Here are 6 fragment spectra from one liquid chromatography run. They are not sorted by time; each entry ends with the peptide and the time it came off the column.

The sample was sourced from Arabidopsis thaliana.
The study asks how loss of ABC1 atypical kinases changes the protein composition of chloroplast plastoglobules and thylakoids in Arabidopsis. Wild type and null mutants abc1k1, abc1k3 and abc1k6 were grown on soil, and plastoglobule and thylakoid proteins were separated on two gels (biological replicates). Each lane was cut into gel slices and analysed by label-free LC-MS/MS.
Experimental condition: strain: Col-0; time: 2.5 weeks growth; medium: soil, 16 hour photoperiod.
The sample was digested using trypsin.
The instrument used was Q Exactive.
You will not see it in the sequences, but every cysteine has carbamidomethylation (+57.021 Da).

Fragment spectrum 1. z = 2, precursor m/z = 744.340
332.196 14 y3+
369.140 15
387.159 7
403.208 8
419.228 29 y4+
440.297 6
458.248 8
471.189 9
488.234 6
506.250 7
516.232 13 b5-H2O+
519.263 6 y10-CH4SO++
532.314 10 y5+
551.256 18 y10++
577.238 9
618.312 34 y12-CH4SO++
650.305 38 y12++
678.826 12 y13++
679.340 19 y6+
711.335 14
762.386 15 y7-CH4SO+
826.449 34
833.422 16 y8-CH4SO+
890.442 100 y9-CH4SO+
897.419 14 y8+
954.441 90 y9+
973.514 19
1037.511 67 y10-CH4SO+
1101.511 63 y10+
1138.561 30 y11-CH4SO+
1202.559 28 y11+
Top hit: MGPTFGAM[Oxidation]M[Oxidation]ISGQK
Certainty: 99%
tR = 30.1 min

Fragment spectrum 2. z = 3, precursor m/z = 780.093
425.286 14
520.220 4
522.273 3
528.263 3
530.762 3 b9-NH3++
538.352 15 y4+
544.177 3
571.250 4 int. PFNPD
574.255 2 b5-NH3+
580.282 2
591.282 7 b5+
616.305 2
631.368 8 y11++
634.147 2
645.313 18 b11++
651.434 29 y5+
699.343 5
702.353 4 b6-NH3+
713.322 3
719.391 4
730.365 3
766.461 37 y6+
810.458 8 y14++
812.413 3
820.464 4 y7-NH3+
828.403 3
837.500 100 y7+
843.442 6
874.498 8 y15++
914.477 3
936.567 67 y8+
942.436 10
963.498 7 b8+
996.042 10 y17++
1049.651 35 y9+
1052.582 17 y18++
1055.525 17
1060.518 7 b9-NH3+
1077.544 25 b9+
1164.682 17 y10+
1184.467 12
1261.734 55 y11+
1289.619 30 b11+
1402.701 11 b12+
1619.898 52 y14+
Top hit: YALNEKPFNPDLVADLIHLR
Certainty: 99%
tR = 42.5 min

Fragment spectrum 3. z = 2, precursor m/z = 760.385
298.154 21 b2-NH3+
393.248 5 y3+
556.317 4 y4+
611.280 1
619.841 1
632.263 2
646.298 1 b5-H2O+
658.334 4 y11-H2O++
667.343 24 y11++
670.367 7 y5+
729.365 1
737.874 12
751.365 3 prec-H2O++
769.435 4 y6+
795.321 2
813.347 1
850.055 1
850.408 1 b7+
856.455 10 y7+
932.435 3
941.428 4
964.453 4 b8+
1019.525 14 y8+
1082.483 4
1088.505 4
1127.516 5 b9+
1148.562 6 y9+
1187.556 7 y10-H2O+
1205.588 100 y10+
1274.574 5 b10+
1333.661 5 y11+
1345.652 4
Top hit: WKGEYSVNYFVK
Certainty: 99%
tR = 33.6 min

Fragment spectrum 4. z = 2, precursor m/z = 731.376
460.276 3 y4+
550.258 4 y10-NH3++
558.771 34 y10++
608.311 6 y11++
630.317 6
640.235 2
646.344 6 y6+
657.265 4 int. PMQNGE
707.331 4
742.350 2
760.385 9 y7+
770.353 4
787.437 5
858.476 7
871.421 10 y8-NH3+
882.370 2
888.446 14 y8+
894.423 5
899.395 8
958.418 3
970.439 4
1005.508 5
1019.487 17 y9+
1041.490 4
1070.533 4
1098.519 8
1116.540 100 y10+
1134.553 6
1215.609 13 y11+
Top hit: FVVPMQNGELEAK
Certainty: 99%
Probably co-isolated: IVLEM[Oxidation]AGVENALGK/2 at m/z 730.40, with 787.44 (y8+); 858.48 (y9+); 1005.51 (y10+); 1134.55 (y11+)
tR = 34.5 min

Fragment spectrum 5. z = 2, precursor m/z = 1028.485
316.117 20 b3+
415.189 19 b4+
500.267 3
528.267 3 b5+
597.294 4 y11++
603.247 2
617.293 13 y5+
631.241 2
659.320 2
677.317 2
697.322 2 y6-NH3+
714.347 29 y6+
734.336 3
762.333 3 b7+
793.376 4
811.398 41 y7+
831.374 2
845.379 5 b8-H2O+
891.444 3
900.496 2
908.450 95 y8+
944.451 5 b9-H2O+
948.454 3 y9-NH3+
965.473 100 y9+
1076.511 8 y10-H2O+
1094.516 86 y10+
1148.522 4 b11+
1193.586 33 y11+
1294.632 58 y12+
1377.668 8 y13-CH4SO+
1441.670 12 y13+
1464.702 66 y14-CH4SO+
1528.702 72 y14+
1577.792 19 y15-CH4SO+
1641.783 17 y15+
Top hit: GEEVISM[Oxidation]TVEGPPPPEESR
Certainty: 99%
tR = 30.7 min

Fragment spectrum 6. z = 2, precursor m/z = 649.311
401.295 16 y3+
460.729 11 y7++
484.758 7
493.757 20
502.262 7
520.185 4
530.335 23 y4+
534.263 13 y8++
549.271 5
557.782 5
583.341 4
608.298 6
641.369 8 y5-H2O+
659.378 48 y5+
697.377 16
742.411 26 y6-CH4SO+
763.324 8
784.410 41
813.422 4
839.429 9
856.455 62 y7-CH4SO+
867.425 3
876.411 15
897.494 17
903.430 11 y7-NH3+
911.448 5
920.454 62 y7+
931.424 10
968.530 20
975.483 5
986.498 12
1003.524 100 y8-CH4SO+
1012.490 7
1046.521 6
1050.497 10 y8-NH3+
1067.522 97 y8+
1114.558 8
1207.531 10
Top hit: TEFNM[Oxidation]EEILR
Certainty: 99%
tR = 32.3 min